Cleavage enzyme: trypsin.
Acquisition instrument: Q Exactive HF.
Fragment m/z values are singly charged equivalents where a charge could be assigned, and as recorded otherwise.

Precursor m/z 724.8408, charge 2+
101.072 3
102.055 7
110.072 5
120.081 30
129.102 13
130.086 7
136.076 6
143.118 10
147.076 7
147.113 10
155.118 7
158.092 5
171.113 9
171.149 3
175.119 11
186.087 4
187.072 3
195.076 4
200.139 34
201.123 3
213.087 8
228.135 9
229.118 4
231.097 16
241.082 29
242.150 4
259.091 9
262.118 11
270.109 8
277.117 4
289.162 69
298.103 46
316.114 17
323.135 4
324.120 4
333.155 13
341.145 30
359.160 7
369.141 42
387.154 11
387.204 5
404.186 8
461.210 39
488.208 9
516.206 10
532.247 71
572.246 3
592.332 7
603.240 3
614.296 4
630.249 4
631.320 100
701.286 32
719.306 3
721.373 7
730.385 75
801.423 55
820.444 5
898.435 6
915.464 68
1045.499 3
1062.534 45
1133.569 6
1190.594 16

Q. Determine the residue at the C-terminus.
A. Arginine (R)

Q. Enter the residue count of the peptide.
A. 15 residues in total.

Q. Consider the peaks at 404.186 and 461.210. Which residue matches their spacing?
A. The residue matching the gap of 57.024 is glycine (G), residue mass 57.021.

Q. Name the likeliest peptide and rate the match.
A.
1. EEGAFNAVVAGDGGR (confidence 99%)

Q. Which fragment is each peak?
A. 102.055 a1; 120.081 imm F; 143.118 int(AV-CO); 158.092 y1-NH3; 171.113 int(AV); 175.119 y1; 186.087 int(NA); 187.072 int(EG); 228.135 int(VAG); 231.097 a2; 241.082 b2-H2O; 259.091 b2; 262.118 int(FN); 289.162 y3; 298.103 b3-H2O; 316.114 b3; 333.155 int(AFN); 369.141 b4-H2O; 387.154 b4; 404.186 y4; 461.210 y5; 516.206 b5-H2O; 532.247 y6; 614.296 y7-NH3; 630.249 b6-H2O; 631.320 y7; 701.286 b7-H2O; 719.306 b7; 730.385 y8; 801.423 y9; 898.435 y10-NH3; 915.464 y10; 1045.499 b11; 1062.534 y11; 1133.569 y12; 1190.594 y13

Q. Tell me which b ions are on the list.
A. b2, b3, b4, b7 and b11.

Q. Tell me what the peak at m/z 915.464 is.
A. The peak at m/z 915.464 is assigned to y10, which represents the last 10 residues (NAVVAGDGGR), charge 1+.

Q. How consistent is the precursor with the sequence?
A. Theoretical m/z 724.8419; mass error -1.5 ppm.

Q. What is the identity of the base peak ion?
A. Ion: y7. m/z: 631.320. Corresponds to the last 7 residues (VAGDGGR), charge 1+.